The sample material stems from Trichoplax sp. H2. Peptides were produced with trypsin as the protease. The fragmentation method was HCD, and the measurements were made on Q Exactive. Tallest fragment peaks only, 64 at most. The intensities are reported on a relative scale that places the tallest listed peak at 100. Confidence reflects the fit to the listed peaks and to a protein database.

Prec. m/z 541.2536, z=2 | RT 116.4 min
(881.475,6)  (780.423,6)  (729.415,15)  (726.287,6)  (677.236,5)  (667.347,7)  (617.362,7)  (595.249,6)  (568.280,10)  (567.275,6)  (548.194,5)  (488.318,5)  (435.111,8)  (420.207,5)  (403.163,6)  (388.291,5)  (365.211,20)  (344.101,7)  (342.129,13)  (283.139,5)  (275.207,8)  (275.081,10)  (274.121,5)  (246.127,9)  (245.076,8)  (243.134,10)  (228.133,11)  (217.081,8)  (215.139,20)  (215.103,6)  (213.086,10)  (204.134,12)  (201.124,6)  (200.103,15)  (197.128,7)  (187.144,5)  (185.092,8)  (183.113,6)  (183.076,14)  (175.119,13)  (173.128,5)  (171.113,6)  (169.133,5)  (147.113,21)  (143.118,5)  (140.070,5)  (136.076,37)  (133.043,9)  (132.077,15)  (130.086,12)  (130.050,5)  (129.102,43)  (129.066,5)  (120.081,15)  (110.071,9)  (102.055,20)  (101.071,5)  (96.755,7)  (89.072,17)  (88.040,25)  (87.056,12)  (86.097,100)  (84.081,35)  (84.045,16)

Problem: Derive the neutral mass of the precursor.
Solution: The m/z less the proton mass (1.00728), all multiplied by 2, is 1080.493 Da.

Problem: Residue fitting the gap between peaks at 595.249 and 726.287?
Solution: The spacing comes out at 131.038. That corresponds to methionine (M), residue mass 131.040.

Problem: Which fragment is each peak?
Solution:
175.119 y1
595.249 y5
726.287 y6
243.134 b2
102.055 a1
215.139 a2
84.045 imm. E-H2O
86.097 imm. L/I
88.040 imm. D

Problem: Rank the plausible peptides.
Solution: ELLMTM[+15.9949]GDR
How sure: 90%
Also possible: ELLM[+15.9949]TMGDR (5%)
Probably mixed in: NC[+57.0215]C[+57.0215]LEVDPDEIKK (3+), giving y1 147.113, b2 275.081, y2 275.207, y3 388.291, b3 435.111, b4 548.194, b5 677.236, y6 729.415